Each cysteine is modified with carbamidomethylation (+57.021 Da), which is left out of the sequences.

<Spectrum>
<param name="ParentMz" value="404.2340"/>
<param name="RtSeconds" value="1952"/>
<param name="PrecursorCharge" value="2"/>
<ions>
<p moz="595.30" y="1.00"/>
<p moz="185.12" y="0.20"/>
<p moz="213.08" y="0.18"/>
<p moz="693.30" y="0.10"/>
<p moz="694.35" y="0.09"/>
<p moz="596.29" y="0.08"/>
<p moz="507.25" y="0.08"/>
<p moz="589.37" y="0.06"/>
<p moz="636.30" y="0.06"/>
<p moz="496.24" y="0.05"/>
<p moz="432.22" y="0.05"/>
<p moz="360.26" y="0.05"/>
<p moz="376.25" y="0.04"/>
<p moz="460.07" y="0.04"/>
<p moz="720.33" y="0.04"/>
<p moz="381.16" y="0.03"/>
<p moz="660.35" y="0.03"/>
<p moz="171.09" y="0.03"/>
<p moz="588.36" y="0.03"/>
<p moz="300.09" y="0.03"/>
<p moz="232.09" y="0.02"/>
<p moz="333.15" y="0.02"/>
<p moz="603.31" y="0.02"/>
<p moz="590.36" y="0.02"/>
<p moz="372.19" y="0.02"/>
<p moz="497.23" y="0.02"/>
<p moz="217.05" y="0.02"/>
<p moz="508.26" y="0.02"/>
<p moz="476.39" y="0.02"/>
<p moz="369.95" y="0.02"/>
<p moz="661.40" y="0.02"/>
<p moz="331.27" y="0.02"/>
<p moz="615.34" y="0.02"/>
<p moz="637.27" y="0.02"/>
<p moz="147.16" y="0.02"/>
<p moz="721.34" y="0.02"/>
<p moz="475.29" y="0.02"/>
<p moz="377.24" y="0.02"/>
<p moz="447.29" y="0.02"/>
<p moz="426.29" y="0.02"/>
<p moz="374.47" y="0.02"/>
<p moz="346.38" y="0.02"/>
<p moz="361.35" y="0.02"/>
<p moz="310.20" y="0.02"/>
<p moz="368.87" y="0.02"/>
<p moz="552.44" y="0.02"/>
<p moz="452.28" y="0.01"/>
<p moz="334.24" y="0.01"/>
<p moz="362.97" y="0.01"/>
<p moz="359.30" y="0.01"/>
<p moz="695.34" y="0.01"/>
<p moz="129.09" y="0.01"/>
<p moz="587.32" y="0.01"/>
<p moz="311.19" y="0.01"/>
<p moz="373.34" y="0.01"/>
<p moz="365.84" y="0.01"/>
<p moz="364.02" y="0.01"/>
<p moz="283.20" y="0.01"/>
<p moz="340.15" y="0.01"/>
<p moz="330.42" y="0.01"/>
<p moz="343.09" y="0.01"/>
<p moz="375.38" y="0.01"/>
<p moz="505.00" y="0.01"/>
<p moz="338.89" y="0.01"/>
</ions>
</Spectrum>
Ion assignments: y_3 (333.15), y_4 (432.22), y_5 (595.30), y_6 (694.35), b_2 (213.08), b_3 (376.25), a_2 (185.12), y_5 13C (596.29), y_6 13C (695.34)
Suggested sequence: IVYVADK (prob. 0.99)
Calculated monoisotopic mass: 806.4538 Da
Precursor mass error: -0.4 ppm
Cleavages seen: 4 of 6
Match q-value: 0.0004

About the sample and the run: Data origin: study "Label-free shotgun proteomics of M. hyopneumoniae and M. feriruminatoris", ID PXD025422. Organisms in this study: Mesomycoplasma hyopneumoniae 232 and Mycoplasma feriruminatoris. Experimental condition: strain: 232; material: cells; medium: Hayflick medium without glucose with 0.5% sodium pyruvate; time: 48 h growth. The sample was digested using trypsin. MS instrument: LTQ Orbitrap Velos | fragmentation: CID. Expect fragment mass errors of up to 0.5 m/z.